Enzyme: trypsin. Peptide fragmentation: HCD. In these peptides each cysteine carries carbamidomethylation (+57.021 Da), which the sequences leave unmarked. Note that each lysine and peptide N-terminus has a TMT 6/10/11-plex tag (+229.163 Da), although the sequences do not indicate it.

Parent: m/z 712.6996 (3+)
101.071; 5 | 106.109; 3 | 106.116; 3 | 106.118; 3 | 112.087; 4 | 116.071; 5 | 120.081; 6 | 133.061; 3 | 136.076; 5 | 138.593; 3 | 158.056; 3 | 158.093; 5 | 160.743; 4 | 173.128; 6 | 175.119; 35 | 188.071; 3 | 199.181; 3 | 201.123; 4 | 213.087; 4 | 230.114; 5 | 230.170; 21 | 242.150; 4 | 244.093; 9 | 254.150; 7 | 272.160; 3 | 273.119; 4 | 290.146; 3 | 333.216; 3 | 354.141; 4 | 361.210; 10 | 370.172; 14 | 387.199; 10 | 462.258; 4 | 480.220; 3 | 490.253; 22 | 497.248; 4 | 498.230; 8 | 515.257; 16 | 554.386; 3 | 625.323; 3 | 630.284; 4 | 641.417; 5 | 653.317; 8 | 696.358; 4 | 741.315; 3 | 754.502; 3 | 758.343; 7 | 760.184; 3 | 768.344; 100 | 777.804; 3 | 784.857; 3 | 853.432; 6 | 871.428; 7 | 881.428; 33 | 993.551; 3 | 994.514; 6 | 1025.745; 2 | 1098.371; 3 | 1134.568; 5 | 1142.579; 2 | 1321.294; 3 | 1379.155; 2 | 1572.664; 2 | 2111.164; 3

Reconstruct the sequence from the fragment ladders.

The neutral mass is 2135.077 Da for the 3+ precursor at m/z 712.6996.

y series, read from the C-terminus, beginning at water plus a proton (19.018):
y1 175.119: +156.101 = R
y2 290.146: +115.027 = D
y3 387.199: +97.053 = P
y4 515.257: +128.058 = Q
y5 630.284: +115.027 = D
y6 758.343: +128.059 = Q
y7 871.428: +113.085 = L/I
y 1142.579: +271.151 = an unresolved gap
Subtract the last y ion from the whole peptide (MH+): 993.51 = an unresolved gap

Series: b; read from: N-terminus; start: a proton (1.007):
b1 361.210: +360.203 = M with the terminal +229.16
b2 490.253: +129.043 = E
b3 653.317: +163.064 = Y
b4 768.344: +115.027 = D
b5 881.428: +113.084 = L/I
b6 994.514: +113.086 = L/I

What the steps support is MEYDLL<271.151>LQDQPDR; they leave the rest open. Each L may be isoleucine.

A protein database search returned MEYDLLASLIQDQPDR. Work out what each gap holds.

- ASL: calculated 271.153, observed 271.151
Peptide mass: 2135.077 Da (calculated).

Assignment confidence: firm, 99%
Fragment matches:
* 175.119 = y1 +R
* 290.146 = y2 +D
* 387.199 = y3 +P
* 515.257 = y4 +Q
* 630.284 = y5 +D
* 758.343 = y6 +Q
* 871.428 = y7 +I
* 1142.579 = y10 +ASL
* 361.210 = b1 +M
* 490.253 = b2 +E
* 653.317 = b3 +Y
* 768.344 = b4 +D
* 881.428 = b5 +L
* 994.514 = b6 +L
* 158.093 = y1-NH3
* 273.119 = y2-NH3
* 370.172 = y3-NH3
* 497.248 = y4-H2O
* 498.230 = y4-NH3
* 741.315 = y6-NH3
* 1134.568 = b8-H2O
* 333.216 = a1
* 462.258 = a2
* 625.323 = a3
* 853.432 = a5
* 173.128 = int SL-CO
* 201.123 = int SL
* 213.087 = int PD
* 242.150 = int IQ
* 244.093 = int QD
* 254.150 = int LAS-H2O
* 272.160 = int LAS
* 101.071 = imm(Q)
* 112.087 = imm(R-NH3)
* 136.076 = imm(Y)
* 230.170 = intact tag